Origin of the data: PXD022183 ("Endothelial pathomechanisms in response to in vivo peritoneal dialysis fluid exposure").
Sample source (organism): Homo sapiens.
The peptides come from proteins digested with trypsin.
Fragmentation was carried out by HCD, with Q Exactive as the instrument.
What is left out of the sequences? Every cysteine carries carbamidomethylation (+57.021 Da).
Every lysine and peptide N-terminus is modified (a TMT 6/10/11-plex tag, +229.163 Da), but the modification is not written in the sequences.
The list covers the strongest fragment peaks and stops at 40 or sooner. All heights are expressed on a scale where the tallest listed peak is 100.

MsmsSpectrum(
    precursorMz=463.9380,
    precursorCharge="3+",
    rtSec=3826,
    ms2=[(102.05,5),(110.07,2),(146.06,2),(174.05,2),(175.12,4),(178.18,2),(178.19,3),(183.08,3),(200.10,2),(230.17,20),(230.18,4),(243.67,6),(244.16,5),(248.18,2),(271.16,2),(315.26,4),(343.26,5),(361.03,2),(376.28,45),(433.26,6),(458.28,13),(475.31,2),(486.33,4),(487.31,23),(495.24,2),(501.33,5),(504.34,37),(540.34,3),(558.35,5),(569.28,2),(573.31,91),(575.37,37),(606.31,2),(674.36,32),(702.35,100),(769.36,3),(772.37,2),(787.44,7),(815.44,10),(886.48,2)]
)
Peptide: LDDEIAQK - firm
Calculated monoisotopic mass: 1388.7917 Da
Matched intensity: 88%
Backbone bonds with an ion: 7 of 7
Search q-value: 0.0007
Taxon: Homo sapiens
Peak annotations:
m/z 376.28: y1
m/z 504.34: y2
m/z 575.37: y3
m/z 343.26: b1
m/z 458.28: b2
m/z 573.31: b3
m/z 702.35: b4
m/z 815.44: b5
m/z 886.48: b6
m/z 486.33: y2-H2O
m/z 487.31: y2-NH3
m/z 244.16: y2-NH3^2
m/z 558.35: y3-NH3
m/z 315.26: a1
m/z 674.36: a4
m/z 787.44: a5
m/z 200.10: internal-AQ
m/z 102.05: E immonium
m/z 230.17: tag ion